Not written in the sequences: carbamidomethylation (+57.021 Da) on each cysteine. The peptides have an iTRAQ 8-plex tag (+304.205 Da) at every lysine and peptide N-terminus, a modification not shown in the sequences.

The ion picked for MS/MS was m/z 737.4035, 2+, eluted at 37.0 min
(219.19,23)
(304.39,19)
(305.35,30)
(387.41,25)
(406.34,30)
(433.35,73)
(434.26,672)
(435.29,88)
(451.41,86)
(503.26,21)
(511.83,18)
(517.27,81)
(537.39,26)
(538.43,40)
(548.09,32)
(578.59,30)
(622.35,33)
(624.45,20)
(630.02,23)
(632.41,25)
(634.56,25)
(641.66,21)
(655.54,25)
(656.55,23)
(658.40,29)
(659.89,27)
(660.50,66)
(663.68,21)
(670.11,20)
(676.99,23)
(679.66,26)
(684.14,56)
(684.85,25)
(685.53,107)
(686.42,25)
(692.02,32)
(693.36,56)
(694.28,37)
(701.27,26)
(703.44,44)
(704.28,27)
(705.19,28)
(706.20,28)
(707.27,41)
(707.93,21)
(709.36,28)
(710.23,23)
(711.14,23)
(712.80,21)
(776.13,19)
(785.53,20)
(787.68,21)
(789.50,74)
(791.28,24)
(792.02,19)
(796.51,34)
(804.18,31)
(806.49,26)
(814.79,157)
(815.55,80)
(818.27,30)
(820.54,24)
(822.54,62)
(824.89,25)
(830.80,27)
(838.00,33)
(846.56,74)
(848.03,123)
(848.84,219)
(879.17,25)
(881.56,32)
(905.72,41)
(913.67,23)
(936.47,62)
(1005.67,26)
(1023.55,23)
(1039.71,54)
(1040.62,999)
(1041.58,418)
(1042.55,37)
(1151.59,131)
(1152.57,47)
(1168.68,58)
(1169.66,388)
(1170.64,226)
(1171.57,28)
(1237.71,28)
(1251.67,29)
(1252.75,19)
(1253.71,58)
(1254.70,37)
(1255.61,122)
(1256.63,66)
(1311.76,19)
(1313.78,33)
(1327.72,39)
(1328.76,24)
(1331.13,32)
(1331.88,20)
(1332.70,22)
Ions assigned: 451.41 y1 | 538.43 y2 | 685.53 y3 | 1040.62 y6 | 434.26 b1 | 660.50 b3 | 789.50 b4 | 936.47 b5 | 1023.55 b6 | 433.35 y1-H2O | 796.51 y4-H2O | 406.34 a1 | 632.41 a3 | 435.29 b1 iso1 | 686.42 y3 iso1 | 1041.58 y6 iso1
Putative IDs:
1. EPEEFSK - 95%
Modified residues: only the fixed ones
Chemical formula: C52[13C]14H104N14[15N]2O21
Monoisotopic mass: 1472.7972 Da
Explained intensity: 43%
Bond coverage: 5 of 6
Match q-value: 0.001
Observed mass: 1472.792 Da
Order not shown by the fragments: P2-E3

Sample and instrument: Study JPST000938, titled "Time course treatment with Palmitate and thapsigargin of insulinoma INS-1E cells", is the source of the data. Sample origin: Rattus rattus. The sample: material: INS-1E insulinoma cells; strain: INS-1E. The peptides come from proteins digested with trypsin. Fragment spectra were generated by CID and measured on LTQ Orbitrap Velos. The fragment scans are low resolution (about ±0.5 m/z).